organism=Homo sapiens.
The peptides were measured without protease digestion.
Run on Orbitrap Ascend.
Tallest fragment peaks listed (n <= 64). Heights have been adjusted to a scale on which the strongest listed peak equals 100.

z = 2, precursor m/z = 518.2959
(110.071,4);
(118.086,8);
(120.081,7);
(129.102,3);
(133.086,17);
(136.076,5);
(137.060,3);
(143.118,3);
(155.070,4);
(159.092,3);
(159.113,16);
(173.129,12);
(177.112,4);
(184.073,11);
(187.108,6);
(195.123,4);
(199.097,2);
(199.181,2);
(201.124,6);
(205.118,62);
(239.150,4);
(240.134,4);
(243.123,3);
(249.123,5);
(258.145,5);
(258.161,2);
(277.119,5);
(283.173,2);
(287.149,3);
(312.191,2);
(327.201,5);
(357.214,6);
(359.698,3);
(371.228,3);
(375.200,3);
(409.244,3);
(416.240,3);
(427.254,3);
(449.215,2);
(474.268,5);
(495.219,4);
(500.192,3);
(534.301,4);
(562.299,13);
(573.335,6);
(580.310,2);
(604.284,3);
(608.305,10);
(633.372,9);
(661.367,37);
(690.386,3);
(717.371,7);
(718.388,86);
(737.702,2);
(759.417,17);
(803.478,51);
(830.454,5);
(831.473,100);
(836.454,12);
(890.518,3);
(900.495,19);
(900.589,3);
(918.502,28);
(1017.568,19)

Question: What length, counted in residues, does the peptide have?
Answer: Peptide length = 9 residues.

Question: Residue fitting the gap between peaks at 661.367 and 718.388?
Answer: The step is 57.021; glycine (G) has residue mass 57.021 and matches it.

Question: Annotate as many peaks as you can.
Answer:
m/z 118.086: y_1
m/z 205.118: y_2
m/z 449.215: b_3
m/z 562.299: b_4
m/z 661.367: b_5
m/z 718.388: b_6
m/z 359.698: b_6 2+
m/z 831.473: b_7
m/z 416.240: b_7 2+
m/z 918.502: b_8
m/z 187.108: y_2-H2O
m/z 357.214: y_4-H2O
m/z 900.495: b_8-H2O
m/z 534.301: a_4
m/z 633.372: a_5
m/z 803.478: a_7
m/z 173.129: internal LS-CO
m/z 201.124: internal LS
m/z 240.134: internal GLS-H2O
m/z 258.145: internal GLS
m/z 136.076: imm Y

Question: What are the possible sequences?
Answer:
- REYIVGLSV - 99%